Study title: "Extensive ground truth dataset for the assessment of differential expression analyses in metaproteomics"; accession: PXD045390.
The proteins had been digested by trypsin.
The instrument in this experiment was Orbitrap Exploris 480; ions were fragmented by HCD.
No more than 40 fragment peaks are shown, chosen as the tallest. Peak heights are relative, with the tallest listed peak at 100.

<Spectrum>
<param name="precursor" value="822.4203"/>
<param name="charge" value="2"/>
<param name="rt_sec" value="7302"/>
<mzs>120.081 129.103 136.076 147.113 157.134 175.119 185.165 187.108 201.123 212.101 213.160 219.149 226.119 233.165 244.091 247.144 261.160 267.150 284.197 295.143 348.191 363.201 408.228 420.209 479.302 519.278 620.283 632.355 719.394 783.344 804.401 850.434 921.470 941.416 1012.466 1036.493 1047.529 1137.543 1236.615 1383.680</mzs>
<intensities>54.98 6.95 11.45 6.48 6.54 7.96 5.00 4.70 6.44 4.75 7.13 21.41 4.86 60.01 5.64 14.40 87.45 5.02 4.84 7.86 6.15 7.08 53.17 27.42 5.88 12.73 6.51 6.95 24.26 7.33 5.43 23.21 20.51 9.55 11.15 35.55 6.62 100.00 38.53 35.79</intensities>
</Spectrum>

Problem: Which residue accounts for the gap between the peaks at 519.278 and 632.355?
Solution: The spacing comes out at 113.077. That corresponds to leucine or isoleucine (L/I), residue mass 113.084.

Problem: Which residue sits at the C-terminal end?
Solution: Lysine (K)

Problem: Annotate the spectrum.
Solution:
147.113,y1 +K
420.209,y4 +GSE
519.278,y5 +V
632.355,y6 +L
719.394,y7 +S
850.434,y8 +M
921.470,y9 +A
1036.493,y10 +D
1137.543,y11 +T
1236.615,y12 +V
1383.680,y13 +F
261.160,b2 +LF
408.228,b3 +F
129.103,y1-H2O
233.165,a2
185.165,internal-LV-CO
201.123,internal-VT
213.160,internal-LV
219.149,internal-FV-CO
247.144,internal-FV
267.150,internal-FF-CO
295.143,internal-FF
348.191,internal-FVT
120.081,imm. F

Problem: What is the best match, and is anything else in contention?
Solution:
1. LFFVTDAMSLVGSEK 99%